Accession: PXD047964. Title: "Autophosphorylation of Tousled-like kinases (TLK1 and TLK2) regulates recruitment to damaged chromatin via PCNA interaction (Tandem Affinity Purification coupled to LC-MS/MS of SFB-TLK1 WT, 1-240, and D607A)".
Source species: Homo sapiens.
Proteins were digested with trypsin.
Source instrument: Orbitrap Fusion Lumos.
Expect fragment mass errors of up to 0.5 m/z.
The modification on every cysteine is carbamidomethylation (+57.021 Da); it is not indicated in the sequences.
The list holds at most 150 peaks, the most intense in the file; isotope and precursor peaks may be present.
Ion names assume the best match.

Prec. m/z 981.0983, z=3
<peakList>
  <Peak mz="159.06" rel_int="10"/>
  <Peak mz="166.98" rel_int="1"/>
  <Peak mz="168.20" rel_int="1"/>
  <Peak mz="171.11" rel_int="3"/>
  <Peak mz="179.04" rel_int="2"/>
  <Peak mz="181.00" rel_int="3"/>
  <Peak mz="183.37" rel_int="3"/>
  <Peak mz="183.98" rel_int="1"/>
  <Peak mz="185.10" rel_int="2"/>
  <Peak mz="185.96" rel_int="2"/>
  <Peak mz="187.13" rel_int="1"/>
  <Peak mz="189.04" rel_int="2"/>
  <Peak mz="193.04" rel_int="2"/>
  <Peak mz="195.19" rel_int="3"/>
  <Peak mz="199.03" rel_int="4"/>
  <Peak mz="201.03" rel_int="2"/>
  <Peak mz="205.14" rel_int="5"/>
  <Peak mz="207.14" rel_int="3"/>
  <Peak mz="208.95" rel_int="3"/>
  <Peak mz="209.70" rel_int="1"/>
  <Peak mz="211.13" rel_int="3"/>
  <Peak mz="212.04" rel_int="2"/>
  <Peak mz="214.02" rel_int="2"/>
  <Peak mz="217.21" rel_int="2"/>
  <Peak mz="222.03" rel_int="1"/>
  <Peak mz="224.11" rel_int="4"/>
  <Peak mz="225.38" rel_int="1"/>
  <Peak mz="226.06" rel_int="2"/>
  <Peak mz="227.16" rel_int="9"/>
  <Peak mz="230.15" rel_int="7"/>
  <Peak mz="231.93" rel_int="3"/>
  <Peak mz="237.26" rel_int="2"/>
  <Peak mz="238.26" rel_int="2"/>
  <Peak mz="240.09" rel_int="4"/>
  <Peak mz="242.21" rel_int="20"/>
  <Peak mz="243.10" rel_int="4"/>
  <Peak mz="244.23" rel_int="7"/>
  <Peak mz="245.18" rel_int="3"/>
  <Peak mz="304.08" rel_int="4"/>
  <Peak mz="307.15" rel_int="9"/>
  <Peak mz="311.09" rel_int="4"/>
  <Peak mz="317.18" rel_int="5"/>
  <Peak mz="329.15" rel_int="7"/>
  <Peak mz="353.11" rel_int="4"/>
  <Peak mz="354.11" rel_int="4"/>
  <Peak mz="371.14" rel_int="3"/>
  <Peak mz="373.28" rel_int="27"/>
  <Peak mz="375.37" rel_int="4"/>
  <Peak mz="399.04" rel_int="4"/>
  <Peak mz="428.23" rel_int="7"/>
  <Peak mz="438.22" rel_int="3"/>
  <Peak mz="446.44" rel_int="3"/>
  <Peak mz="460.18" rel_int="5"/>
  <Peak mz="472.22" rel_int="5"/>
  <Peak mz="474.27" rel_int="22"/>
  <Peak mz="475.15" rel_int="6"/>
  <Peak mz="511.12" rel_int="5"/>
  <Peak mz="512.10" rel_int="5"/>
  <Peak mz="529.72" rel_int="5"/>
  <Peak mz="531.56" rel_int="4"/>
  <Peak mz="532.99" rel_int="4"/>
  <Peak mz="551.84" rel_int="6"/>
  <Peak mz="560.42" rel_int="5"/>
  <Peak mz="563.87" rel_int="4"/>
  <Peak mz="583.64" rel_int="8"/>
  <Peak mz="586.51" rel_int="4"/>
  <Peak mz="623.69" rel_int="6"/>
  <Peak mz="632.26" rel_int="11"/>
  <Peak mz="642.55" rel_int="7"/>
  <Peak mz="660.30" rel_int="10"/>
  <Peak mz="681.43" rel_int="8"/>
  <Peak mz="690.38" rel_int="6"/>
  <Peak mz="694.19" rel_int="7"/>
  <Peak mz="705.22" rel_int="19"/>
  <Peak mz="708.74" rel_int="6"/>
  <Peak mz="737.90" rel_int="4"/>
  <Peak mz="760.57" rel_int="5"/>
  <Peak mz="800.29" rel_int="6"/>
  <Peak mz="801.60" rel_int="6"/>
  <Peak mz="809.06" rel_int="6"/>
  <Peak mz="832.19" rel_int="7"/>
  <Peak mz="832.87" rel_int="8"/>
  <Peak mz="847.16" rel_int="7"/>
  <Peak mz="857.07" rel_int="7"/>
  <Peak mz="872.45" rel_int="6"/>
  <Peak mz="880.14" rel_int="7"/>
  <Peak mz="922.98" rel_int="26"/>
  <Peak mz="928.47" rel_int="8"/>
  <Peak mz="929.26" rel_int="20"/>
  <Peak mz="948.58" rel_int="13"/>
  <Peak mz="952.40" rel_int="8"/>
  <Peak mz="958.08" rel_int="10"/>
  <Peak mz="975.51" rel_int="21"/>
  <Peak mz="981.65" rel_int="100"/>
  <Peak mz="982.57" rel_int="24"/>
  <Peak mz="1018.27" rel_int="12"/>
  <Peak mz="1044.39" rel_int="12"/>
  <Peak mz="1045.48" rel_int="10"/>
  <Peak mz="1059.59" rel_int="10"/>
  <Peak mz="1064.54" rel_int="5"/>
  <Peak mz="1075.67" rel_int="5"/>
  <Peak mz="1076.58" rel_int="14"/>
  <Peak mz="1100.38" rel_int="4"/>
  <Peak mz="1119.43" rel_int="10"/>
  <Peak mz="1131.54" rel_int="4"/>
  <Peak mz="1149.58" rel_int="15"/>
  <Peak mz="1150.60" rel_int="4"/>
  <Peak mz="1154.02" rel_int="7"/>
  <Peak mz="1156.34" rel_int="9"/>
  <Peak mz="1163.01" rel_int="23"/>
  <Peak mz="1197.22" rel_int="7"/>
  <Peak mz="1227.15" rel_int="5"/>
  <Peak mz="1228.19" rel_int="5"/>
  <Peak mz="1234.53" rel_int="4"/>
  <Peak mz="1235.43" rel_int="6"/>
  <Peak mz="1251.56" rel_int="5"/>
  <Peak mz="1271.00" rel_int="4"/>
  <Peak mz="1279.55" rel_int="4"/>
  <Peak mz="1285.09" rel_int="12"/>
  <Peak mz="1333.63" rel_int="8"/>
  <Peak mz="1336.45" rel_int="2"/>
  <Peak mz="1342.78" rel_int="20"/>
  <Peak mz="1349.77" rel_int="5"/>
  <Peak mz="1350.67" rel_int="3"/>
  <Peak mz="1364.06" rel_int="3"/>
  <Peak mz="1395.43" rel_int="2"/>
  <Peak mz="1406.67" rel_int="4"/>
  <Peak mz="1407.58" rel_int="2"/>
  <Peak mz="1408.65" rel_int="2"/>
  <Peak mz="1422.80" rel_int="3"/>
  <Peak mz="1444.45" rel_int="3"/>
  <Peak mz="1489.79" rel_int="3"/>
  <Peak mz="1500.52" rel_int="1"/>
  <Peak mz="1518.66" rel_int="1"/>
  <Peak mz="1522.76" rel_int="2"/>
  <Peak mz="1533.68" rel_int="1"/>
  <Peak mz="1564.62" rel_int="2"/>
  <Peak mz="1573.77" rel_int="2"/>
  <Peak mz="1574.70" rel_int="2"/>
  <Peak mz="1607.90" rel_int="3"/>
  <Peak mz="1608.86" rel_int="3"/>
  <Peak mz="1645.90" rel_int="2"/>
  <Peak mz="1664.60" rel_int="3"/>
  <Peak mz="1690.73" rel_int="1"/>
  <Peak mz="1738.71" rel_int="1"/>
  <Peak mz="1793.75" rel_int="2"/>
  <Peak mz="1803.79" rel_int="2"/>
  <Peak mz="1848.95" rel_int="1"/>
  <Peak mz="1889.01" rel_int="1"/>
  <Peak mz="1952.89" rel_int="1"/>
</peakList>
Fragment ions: 373.28 y3+ | 474.27 y4+ | 690.38 y6+ | 1149.58 y10+ | 1349.77 y12+ | 1406.67 y13+ | 760.57 y14++ | 832.87 y16++ | 1018.27 y19++ | 1075.67 y20++ | 1119.43 y21++ | 1163.01 y22++ | 1227.15 y23++ | 159.06 b2+ | 705.22 b7+ | 1044.39 b10+ | 1234.53 b24++ | 1285.09 b25++ | 1333.63 b26++ | 242.21 b3-H2O+ | 472.22 b5-NH3+ | 1518.66 b15-NH3+ | 475.15 y4+ isotope | 1150.60 y10+ isotope | 1350.67 y12+ isotope | 1407.58 y13+ isotope
Likeliest peptide: ASTN(deam)NESSN(deam)HSFGSLGSLSDKESETPEK
Chance of being right: 75%
Other candidates: ASTNN(deam)ESSN(deam)HSFGSLGSLSDKESETPEK 20%
The peaks do not settle the modification site.
From protein: Serine/threonine-protein kinase tousled-like 1 (TLK1, Q9UKI8); Precursor neutral mass: 2940.273 Da